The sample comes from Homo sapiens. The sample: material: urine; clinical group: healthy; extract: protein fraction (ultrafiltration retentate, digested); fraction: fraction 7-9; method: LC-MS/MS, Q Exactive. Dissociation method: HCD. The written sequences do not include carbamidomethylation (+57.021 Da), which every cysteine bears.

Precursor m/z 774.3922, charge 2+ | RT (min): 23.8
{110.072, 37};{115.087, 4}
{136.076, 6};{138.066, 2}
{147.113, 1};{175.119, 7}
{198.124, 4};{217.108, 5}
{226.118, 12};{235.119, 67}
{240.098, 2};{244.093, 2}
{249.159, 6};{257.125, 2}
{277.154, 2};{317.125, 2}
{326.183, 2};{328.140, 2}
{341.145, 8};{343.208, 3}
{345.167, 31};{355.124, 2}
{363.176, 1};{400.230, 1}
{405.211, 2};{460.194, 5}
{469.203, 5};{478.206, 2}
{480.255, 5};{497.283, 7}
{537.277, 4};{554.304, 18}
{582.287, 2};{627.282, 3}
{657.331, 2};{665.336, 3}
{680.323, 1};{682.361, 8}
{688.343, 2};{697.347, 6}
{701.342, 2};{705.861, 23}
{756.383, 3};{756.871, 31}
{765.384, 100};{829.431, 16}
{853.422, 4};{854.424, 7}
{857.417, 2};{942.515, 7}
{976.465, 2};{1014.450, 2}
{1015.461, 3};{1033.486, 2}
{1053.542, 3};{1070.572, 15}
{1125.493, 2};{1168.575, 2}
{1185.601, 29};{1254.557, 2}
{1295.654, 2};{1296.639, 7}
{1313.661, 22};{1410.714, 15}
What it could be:
1. HPQDQLFQGPGPAR (confident, 99%)
Modifications: none
Chemical formula: C68H102N22O20
Intensity explained: 84%
Taxon: Homo sapiens
Matched peaks: 765.384 parent-H2O 2+, 235.119 b2, 110.072 immonium H, 345.167 b3-H2O, 1185.601 y11, 705.861 y13 2+, 1313.661 y12, 554.304 y6, 829.431 y8, 1410.714 y13, 1070.572 y10, 226.118 int PQ, 682.361 y7, 341.145 int PQD, 942.515 y9, 175.119 y1, 1296.639 y12-NH3, 497.283 y5, 697.347 y13-NH3 2+, 217.108 b2-H2O, 460.194 b4-H2O, 480.255 y5-NH3, 469.203 int PQDQ, 198.124 int PQ-CO, 537.277 y6-NH3, 665.336 y7-NH3, 343.208 y3, 1053.542 y10-NH3, 582.287 int PQDQL, 478.206 b4, 1295.654 y12-H2O, 1168.575 y11-NH3, 326.183 y3-NH3, 701.342 b6-H2O, 976.465 b8-H2O, 244.093 int QD, 657.331 y12 2+, 1033.486 b9-H2O, 400.230 y4, 363.176 b3